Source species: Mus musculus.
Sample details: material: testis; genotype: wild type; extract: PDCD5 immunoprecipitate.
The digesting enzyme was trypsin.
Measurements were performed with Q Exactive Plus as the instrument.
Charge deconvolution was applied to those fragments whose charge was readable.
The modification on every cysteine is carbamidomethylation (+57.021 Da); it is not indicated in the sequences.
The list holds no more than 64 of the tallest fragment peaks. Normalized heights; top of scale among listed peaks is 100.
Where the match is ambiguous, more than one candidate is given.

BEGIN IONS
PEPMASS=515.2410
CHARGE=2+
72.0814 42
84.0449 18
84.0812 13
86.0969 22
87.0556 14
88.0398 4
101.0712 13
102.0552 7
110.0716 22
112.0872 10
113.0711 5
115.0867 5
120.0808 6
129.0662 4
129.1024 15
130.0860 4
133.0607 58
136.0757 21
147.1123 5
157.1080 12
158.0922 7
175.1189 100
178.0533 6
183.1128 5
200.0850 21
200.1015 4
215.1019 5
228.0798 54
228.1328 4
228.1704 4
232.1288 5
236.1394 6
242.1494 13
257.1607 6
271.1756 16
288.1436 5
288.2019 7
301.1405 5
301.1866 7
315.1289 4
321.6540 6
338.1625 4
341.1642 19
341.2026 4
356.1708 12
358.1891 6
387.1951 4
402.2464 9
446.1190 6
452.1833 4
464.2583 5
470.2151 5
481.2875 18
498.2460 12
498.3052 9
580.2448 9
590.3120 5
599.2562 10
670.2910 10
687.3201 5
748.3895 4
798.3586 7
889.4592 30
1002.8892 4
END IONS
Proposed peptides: {"AFHNEAQVN": "99%"}
Theoretical neutral mass: 1028.4676 Da
Error: -0.1 ppm
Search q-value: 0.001
Taxon: Mus musculus
Measured neutral mass: 1028.467 Da
Cleavage: one end was not made by the enzyme
Order not shown by the fragments: A1-H3
Fragment ions: imm. V 72.0814; imm. E-18 84.0449; imm. N 87.0556; imm. Q 101.0712; imm. E 102.0552; imm. H 110.0716; imm. F 120.0808; y1 133.0607; y2-17 215.1019; y2 232.1288; NEA internal 315.1289; b3-18 338.1625; b3 356.1708; b4 470.2151; b5 599.2562; b6 670.2910; b7 798.3586